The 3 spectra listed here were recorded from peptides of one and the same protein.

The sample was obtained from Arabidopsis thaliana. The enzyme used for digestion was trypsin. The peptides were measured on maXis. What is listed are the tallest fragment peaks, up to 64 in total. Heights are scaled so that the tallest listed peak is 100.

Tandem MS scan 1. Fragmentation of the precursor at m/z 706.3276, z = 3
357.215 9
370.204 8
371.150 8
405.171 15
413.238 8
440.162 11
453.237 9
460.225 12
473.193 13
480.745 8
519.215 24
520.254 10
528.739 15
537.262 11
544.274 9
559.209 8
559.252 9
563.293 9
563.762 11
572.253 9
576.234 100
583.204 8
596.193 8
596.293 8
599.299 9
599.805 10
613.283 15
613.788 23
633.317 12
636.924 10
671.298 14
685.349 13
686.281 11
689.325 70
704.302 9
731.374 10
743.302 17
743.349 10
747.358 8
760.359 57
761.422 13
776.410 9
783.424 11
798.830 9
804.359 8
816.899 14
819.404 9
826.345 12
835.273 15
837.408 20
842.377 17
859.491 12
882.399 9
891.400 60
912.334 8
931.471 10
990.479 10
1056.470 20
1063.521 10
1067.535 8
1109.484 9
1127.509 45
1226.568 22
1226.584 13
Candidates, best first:
- EFFATM[+15.9949]VVDAVMAIGNDDR: 99%
Peaks accounted for: y3 405.171, y4 519.215, y5-NH3 559.209, y5 576.234, y6-H2O 671.298, y6 689.325, b6 743.302, y7 760.359, b7 842.377, y8 891.400, y9 990.479, b9 1056.470, b10-H2O 1109.484, b10 1127.509, b11 1226.584

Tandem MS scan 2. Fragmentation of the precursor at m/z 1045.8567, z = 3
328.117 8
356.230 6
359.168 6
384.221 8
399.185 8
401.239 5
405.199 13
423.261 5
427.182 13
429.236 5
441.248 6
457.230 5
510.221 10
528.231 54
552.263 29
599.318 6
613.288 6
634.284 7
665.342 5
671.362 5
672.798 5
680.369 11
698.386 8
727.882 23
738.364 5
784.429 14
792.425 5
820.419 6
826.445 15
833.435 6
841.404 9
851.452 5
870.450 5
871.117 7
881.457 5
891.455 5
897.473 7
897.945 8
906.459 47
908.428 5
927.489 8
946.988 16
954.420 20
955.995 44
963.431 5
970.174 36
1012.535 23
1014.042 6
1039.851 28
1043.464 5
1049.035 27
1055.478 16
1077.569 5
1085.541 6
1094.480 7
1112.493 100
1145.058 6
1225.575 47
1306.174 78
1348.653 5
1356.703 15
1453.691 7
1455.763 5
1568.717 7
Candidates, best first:
- VAAAAGGTVQTSVNNIIDEVLGTC[+57.0215]EIFEEK: 99%
Peaks accounted for: a5 356.230, b5 384.221, y3 405.199, b6 441.248, int. IDEV 457.230, y8²⁺ 528.231, y4 552.263, b8 599.318, y10²⁺ 613.288, y5 665.342, b9-H2O 680.369, b9 698.386, b10 826.445, y14²⁺ 841.404, y15²⁺ 897.945, b11 927.489, y7 954.420, parent-H2O³⁺ 1039.851, y8 1055.478, y9-H2O 1094.480, y9 1112.493, y10 1225.575, y12 1453.691, y13 1568.717

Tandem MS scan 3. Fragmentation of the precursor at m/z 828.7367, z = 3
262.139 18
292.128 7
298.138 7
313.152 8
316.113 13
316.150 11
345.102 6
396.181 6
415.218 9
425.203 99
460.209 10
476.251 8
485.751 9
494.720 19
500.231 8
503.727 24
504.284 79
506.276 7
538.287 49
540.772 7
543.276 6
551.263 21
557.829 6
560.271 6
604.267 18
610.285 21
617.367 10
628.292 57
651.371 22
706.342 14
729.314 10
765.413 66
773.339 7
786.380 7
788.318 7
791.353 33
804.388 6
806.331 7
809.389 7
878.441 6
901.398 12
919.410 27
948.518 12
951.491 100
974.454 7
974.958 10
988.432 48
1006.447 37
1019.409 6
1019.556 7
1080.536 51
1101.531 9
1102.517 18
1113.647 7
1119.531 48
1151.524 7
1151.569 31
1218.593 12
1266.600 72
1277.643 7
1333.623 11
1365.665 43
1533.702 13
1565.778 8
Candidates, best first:
- LSDPSQYQSIVDAEWNIIYDK: 99%
Peaks accounted for: y2 262.139, int. QY 292.128, b3-H2O 298.138, int. PSQ 313.152, int. DAE 316.113, b3 316.150, int. SIVD 415.218, y3 425.203, y7²⁺ 476.251, b5 500.231, y4 538.287, y8²⁺ 540.772, int. PSQYQ 604.267, b6-H2O 610.285, b6 628.292, y5 651.371, y6 765.413, b7-H2O 773.339, b7 791.353, b8-H2O 901.398, b8 919.410, y7 951.491, b9-H2O 988.432, b9 1006.447, y8 1080.536, b10-H2O 1101.531, b10 1119.531, y9 1151.569, b11 1218.593, y10 1266.600, b12 1333.623, y11 1365.665, b14 1533.702, y13 1565.778
Another precursor seems to contribute: DGGFEEAMSLLPIM[+15.9949]K [z=2] - y4 504.284, y5 617.367, y8 948.518, y9 1019.556, y11 1277.643

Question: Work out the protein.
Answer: T-complex protein 1 subunit eta (CCT7, Q9SF16).

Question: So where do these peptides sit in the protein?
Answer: EFFATMVVDAVMAIGNDDR (176-194), LSDPSQYQSIVDAEWNIIYDK (260-280), VAAAAGGTVQTSVNNIIDEVLGTCEIFEEK (325-354).

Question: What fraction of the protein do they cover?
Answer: That is 70 of 557 residues, so 13%.